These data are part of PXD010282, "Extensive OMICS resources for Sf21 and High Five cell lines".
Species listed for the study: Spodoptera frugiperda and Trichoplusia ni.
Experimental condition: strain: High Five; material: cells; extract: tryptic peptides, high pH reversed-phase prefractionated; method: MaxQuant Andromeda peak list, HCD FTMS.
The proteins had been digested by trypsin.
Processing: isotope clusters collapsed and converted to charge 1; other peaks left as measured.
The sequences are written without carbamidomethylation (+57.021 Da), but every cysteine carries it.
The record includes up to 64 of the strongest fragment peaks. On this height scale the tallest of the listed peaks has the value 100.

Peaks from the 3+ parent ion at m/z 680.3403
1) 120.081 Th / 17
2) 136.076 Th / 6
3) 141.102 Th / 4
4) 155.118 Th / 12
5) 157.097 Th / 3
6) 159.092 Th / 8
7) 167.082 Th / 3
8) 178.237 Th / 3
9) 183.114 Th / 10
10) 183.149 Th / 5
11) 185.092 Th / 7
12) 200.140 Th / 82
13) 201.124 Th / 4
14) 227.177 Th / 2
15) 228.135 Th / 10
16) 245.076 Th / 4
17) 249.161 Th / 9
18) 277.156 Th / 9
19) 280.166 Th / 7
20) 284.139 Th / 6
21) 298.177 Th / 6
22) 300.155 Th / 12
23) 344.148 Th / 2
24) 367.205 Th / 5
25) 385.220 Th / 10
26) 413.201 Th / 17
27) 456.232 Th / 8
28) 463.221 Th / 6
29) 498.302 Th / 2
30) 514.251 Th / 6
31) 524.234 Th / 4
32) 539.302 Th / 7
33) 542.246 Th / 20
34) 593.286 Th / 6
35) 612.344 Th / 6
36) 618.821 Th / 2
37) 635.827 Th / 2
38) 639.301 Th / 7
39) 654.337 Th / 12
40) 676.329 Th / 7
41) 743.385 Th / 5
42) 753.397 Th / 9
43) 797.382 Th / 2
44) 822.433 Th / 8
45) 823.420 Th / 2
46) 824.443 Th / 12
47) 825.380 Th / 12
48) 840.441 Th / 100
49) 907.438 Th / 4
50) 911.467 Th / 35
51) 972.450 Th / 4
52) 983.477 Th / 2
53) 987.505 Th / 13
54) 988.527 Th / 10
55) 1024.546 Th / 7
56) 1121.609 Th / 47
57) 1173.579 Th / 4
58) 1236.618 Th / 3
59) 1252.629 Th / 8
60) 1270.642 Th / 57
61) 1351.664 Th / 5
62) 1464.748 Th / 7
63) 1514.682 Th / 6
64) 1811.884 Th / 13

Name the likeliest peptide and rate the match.
NIPSLDEPWFPMNIHTK (prob. 99%)

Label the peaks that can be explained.
120.081,Imm-F
157.097,int(PS-28)
159.092,Imm-W
167.082,int(PS-18)
183.114,int(SL-18)
185.092,int(PS)
200.140,a2
201.124,int(SL)
228.135,b2
245.076,int(DE)
280.166,int(IPS-18)
284.139,int(PW)
298.177,int(IPS)
367.205,y3-18
385.220,y3
413.201,int(PSLD)
498.302,y4
542.246,int(PSLDE)
593.286,int(PMNIH)
612.344,y5
635.827,y10(2+)
639.301,int(PSLDEP)
743.385,y6
822.433,y7-18
823.420,y7-17
840.441,y7
987.505,y8
1173.579,y9
1252.629,y10-18
1270.642,y10
1811.884,y15

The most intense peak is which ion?
At m/z 840.441 the ion is y7, which denotes the last 7 residues (PMNIHTK), charge 1+.

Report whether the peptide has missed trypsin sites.
Zero missed sites.

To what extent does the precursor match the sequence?
Compared with the calculated m/z (680.3400), the error amounts to +0.4 ppm.